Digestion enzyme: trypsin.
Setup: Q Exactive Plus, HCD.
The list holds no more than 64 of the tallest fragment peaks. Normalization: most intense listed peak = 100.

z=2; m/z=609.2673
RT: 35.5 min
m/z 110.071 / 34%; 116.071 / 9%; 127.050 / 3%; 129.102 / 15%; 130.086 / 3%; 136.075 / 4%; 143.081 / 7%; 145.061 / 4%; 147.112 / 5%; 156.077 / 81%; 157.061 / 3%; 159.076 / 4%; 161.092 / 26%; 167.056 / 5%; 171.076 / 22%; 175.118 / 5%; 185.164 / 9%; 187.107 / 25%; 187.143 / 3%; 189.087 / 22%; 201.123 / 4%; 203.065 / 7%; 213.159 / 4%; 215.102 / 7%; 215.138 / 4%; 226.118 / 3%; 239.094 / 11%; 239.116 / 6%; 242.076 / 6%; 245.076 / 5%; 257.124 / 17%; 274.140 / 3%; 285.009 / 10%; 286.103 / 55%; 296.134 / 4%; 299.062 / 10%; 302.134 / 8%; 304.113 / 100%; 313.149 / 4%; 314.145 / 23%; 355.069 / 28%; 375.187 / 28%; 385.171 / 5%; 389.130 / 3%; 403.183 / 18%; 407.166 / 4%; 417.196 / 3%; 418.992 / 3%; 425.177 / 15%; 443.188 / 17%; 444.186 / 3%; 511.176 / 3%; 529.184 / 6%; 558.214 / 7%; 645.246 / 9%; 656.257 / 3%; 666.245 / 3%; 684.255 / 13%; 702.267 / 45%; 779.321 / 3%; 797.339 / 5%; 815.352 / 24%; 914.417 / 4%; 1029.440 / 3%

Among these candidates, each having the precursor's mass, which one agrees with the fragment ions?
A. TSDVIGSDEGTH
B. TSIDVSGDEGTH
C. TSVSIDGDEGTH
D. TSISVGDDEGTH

Best fit: A
Match counts for b and y ions: 13 for A, 9 for B, 8 for C and 7 for D.

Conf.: 99%
Ions assigned: 156.08 y1; 257.12 y2; 314.15 y3; 443.19 y4; 558.21 y5; 645.25 y6; 702.27 y7; 815.35 y8; 914.42 y9; 1029.44 y10; 189.09 b2; 304.11 b3; 403.18 b4; 239.12 y2-H2O; 296.13 y3-H2O; 425.18 y4-H2O; 684.26 y7-H2O; 797.34 y8-H2O; 171.08 b2-H2O; 286.10 b3-H2O; 385.17 b4-H2O; 161.09 a2; 375.19 a4; 127.05 int. GS-H2O; 145.06 int. GS; 159.08 int. GT; 185.16 int. VI-CO; 187.11 int. DV-CO; 203.07 int. SD; 213.16 int. VI; 215.10 int. DV; 245.08 int. DE; 302.13 int. SDV; 389.13 int. GSDE; 110.07 immonium H